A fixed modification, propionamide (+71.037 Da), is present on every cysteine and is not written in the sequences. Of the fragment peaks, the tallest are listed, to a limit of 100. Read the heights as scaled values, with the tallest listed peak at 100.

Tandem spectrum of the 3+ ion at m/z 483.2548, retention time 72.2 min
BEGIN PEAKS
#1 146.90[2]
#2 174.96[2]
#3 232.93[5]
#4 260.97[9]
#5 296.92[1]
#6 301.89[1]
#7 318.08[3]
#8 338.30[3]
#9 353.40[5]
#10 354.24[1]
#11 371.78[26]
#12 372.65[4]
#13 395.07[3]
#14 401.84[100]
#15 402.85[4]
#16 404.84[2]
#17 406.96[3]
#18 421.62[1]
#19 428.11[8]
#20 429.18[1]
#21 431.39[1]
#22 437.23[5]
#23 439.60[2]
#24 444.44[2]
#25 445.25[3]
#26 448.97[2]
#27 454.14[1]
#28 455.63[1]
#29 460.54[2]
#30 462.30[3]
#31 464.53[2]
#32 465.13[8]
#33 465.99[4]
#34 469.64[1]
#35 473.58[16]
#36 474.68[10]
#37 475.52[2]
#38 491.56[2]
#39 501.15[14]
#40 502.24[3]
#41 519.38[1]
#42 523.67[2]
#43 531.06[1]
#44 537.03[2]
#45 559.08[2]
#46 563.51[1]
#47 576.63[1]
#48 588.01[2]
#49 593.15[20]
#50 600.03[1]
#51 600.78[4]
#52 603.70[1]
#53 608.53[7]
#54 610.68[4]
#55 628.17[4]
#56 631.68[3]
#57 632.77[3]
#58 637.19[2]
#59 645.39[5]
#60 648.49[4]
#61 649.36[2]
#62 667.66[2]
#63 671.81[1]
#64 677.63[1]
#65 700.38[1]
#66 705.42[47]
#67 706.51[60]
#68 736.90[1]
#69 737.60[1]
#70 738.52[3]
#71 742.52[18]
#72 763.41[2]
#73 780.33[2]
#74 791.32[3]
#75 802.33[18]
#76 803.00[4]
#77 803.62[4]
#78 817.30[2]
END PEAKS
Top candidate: HGDVLALPGGEAVGR
Conf.: 0.90
Modifications: none
Elemental formula: C62H102N20O20
Calculated monoisotopic mass: 1446.7579 Da
Error: -10.6 ppm
Explained intensity: 28%
Backbone bonds with an ion: 3 of 14
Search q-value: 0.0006
Source protein: aminomethyltransferase (gcvT, A0ABQ0E9A7)
Residues: 288-302
Neutral mass: 1446.743 Da
Order not shown by the fragments: H1-A6, G9-R15
Peaks accounted for:
y8++	371.78
y9++	428.11
b6	593.15
y7	645.39
b7	706.51
y8	742.52
b8	803.62

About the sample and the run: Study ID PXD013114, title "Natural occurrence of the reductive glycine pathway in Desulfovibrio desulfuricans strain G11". The sample material stems from Desulfovibrio falkowii. Sample conditions: strain: G11 (DSM 7057); material: cells; medium: heterotrophic (acetate/H2/CO2/sulphate); time: late exponential phase. Proteins were proteolysed with trypsin. Mass spectrometer: LTQ Orbitrap. Fragmentation method: CID. Fragment tolerance: 0.5 m/z.